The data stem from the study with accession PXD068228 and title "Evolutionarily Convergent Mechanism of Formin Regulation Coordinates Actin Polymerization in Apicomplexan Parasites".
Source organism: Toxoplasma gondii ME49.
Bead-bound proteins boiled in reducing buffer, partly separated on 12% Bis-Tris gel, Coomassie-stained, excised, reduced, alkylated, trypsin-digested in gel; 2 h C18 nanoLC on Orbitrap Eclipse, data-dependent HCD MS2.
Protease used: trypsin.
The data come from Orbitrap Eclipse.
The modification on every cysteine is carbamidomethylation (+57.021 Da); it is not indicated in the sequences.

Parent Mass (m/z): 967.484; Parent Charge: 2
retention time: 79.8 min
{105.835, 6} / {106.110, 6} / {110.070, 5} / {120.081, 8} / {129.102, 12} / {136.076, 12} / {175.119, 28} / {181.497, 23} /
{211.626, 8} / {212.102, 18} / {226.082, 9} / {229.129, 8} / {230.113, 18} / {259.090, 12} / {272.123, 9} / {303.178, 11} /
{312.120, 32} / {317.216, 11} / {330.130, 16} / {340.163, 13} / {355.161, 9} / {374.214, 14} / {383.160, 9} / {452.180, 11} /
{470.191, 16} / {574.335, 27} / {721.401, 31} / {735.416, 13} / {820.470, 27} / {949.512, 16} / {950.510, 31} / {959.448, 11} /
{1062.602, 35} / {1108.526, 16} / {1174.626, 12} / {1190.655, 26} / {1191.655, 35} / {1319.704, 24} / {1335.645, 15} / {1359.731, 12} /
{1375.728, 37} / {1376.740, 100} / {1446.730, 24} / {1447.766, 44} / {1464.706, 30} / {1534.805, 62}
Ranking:
1. EEAASAGQQLEVFSLAQR (prob. 99%)
PTMs: none
Explained intensity: 44%
Cleavages seen: 12 of 17
Protein's organism: Toxoplasma gondii
Annotated peaks:
  120.081 immonium F
  175.119 y1
  212.102 int. AAS-H2O
  230.113 int. AAS
  259.090 b2
  272.123 int. EAA
  303.178 y2
  312.120 b3-H2O
  330.130 b3
  374.214 y3
  383.160 b4-H2O
  470.191 b5-H2O
  574.335 y5
  721.401 y6
  820.470 y7
  949.512 y8
  1062.602 y9
  1190.655 y10
  1191.655 y10 isotope
  1375.728 y12